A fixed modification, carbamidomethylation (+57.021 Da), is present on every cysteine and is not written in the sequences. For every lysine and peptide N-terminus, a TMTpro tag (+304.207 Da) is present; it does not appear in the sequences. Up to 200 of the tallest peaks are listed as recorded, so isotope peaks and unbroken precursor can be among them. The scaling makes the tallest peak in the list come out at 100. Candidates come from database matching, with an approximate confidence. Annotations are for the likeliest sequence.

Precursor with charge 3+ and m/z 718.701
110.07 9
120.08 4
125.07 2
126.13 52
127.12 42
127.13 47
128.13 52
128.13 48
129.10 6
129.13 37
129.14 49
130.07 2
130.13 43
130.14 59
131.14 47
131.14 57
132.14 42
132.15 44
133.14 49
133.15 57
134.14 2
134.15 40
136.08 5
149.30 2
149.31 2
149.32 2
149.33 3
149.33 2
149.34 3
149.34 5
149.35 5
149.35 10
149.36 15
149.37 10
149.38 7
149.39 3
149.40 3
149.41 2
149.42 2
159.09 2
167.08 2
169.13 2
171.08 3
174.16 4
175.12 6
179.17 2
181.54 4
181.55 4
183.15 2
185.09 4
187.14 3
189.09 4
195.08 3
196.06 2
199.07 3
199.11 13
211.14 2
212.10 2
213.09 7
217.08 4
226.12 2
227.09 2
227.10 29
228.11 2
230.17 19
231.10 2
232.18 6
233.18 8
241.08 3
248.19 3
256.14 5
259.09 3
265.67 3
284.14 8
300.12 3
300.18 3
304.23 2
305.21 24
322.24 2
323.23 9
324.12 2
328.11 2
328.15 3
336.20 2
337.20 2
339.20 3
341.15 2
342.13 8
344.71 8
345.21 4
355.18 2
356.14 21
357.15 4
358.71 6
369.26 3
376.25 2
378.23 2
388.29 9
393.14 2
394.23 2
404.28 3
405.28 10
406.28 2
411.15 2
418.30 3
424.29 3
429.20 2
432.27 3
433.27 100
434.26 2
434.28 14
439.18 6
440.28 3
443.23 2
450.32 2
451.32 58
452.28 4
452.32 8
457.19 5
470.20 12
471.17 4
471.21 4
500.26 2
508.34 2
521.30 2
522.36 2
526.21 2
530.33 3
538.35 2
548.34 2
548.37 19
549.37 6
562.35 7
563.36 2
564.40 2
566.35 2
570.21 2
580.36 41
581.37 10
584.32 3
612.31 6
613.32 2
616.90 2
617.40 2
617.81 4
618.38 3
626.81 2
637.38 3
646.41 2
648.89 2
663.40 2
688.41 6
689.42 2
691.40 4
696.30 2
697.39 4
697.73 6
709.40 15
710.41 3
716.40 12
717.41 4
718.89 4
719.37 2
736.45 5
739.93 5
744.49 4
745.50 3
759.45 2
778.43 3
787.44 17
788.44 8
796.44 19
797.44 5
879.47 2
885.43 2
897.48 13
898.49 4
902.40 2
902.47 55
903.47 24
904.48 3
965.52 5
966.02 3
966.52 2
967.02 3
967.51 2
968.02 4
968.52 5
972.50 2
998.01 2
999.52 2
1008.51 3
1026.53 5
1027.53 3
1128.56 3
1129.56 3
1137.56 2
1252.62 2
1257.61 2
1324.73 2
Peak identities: [(451.32, "y1"), (580.36, "y2"), (709.40, "y3"), (796.44, "y4"), (897.48, "y5"), (1026.53, "y6"), (1252.62, "y8"), (626.81, "y8(2+)"), (433.27, "b1"), (530.33, "b2"), (716.40, "b3"), (787.44, "b4"), (902.47, "b5"), (999.52, "b6"), (1128.56, "b7"), (1257.61, "b8"), (562.35, "y2-18"), (691.40, "y3-18"), (778.43, "y4-18"), (879.47, "y5-18"), (1008.51, "y6-18"), (1137.56, "y7-18"), (617.81, "y8-18(2+)"), (405.28, "a1"), (688.41, "a3"), (759.45, "a4"), (171.08, "internal TS-18"), (185.09, "internal DP-28"), (189.09, "internal TS"), (199.07, "internal SE-18"), (199.11, "internal PE-28"), (213.09, "internal DP"), (217.08, "internal SE"), (227.10, "internal PE"), (231.10, "internal ET"), (241.08, "internal EE-18"), (256.14, "internal PW-28"), (259.09, "internal EE"), (284.14, "internal PW"), (324.12, "internal DPE-18"), (342.13, "internal DPE"), (355.18, "internal PWA"), (356.14, "internal PEE"), (457.19, "internal PEET"), (470.20, "internal PWAD"), (471.17, "internal DPEE"), (696.30, "internal PWADPE"), (159.09, "Imm-W"), (305.21, "whole tag"), (126.13, "reporter"), (127.12, "reporter"), (127.13, "reporter"), (128.13, "reporter"), (128.13, "reporter"), (129.13, "reporter"), (129.14, "reporter"), (130.13, "reporter"), (130.14, "reporter"), (131.14, "reporter"), (131.14, "reporter"), (132.14, "reporter"), (132.15, "reporter"), (133.14, "reporter"), (133.15, "reporter"), (134.14, "reporter"), (134.15, "reporter"), (228.11, "internal PE M+1"), (357.15, "internal PEE M+1"), (406.28, "a1 M+1"), (434.28, "b1 M+1"), (452.32, "y1 M+1"), (471.21, "internal PWAD M+1"), (563.36, "y2-18 M+1"), (581.37, "y2 M+1"), (689.42, "a3 M+1"), (710.41, "y3 M+1"), (717.41, "b3 M+1"), (788.44, "b4 M+1"), (797.44, "y4 M+1"), (898.49, "y5 M+1"), (903.47, "b5 M+1"), (904.48, "b5 M+2"), (1027.53, "y6 M+1"), (1129.56, "b7 M+1")]
Proposed sequence: QPWADPEETSEEK - 0.99
Calculated monoisotopic mass: 2153.0774 Da
Intensity explained: 77%
Backbone bonds with an ion: 12 of 12
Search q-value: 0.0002
Taxon: Mus musculus
Measured neutral mass: 2153.081 Da
Stretches of unproven order: none

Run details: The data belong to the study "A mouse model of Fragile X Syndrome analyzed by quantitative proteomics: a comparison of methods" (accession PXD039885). Material from Mus musculus was analysed. The study compares seven quantitative proteomics strategies (label-free DDA, BoxCar, DIA, and several TMTpro methods including MS2, SPS-MS3, real-time search and complementary ion quantification) on cerebellum from wild type and Fmr1 knockout mice, a model of Fragile X Syndrome. Four biological replicates per genotype, each pooled from three mice, were prepared. In TMT runs all samples of both genotypes are multiplexed in one run. Sample conditions: material: cerebellum; tmt mix: wild type and Fmr1 knockout. Enzyme: trypsin. Instrument: Orbitrap Eclipse; fragmentation: HCD.